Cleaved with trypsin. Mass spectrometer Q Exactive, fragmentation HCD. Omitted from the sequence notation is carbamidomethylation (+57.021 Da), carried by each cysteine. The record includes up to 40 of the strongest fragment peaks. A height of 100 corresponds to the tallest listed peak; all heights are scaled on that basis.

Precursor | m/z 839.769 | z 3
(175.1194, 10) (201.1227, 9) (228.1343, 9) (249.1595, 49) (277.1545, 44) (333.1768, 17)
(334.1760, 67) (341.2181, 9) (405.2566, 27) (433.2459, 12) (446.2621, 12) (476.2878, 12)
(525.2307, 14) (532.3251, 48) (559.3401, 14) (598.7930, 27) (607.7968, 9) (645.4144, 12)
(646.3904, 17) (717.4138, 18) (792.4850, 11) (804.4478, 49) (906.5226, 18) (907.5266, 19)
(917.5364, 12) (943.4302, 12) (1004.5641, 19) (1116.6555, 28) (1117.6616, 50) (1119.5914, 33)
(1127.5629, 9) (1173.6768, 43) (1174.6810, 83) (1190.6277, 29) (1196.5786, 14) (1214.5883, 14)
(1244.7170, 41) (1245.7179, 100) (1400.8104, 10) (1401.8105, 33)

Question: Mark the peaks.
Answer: [(333.1768, "y3 +GEK"), (446.2621, "y4 +L"), (559.3401, "y5 +L"), (717.4138, "y7 +AS"), (804.4478, "y8 +S"), (917.5364, "y9 +I"), (1004.5641, "y10 +S"), (1119.5914, "y11 +D"), (1190.6277, "y12 +A"), (943.4302, "b8"), (1127.5629, "b10 +LA"), (1214.5883, "b11 +S"), (607.7968, "b11++"), (334.1760, "b6-H2O++"), (1196.5786, "b11-H2O"), (598.7930, "b11-H2O++")]

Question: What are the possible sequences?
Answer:
#1 EANEKLEELASLADSISASLLGEK [0.99]

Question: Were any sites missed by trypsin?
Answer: The number of missed sites is 1: after K5.

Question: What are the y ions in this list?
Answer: y3, y4, y5, y7, y8, y9, y10, y11 and y12.

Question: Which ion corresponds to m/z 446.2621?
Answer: The ion y4 gives the peak at m/z 446.2621; it corresponds to the last 4 residues (LGEK), charge 1+.

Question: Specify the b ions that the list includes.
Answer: b8, b10 and b11.